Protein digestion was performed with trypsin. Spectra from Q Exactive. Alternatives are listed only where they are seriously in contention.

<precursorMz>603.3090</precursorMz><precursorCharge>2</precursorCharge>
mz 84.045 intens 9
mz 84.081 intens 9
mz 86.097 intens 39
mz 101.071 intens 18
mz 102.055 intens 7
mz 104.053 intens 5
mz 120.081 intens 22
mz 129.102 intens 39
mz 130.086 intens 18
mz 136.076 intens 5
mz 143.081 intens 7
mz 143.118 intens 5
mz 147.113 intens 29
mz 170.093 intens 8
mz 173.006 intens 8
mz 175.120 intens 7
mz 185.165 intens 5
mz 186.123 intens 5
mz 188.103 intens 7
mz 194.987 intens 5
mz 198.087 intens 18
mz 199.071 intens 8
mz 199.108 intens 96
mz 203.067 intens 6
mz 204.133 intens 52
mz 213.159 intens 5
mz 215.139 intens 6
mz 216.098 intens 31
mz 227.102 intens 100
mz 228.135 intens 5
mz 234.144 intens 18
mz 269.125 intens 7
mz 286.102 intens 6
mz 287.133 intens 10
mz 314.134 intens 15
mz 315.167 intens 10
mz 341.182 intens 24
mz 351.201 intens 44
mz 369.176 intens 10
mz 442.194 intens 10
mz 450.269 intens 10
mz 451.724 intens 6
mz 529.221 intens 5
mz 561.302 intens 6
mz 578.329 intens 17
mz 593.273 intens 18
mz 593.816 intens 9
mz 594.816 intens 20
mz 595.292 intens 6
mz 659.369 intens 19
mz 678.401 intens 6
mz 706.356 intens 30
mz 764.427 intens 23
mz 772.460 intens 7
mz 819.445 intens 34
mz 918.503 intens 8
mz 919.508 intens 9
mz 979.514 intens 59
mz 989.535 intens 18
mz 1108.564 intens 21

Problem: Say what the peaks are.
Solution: {"immonium E-H2O": 84.05, "immonium K-NH3": 84.08, "immonium Q": 101.07, "immonium E": 102.06, "immonium F": 120.08, "y(1)-H2O+": 129.10, "y(1)-NH3+": 130.09, "y(1)+": 147.11, "y(2)-H2O+": 186.12, "internal SQ-CO": 188.10, "internal SQ-H2O": 198.09, "a(2)+": 199.11, "y(2)+": 204.13, "internal SQ": 216.10, "b(2)+": 227.10, "internal VQ": 228.14, "b(3)+": 314.13, "internal QSV": 315.17, "y(3)+": 351.20, "b(4)+": 442.19, "y(4)+": 450.27, "b(5)+": 529.22, "y(5)-NH3+": 561.30, "y(5)+": 578.33, "y(7)+": 764.43, "y(9)+": 979.51, "y(10)+": 1108.56}

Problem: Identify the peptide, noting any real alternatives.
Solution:
1) PESQSVQVFGK | 0.99

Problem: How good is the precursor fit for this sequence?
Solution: The mass error is -4.4 ppm, as the calculated m/z is 603.3117.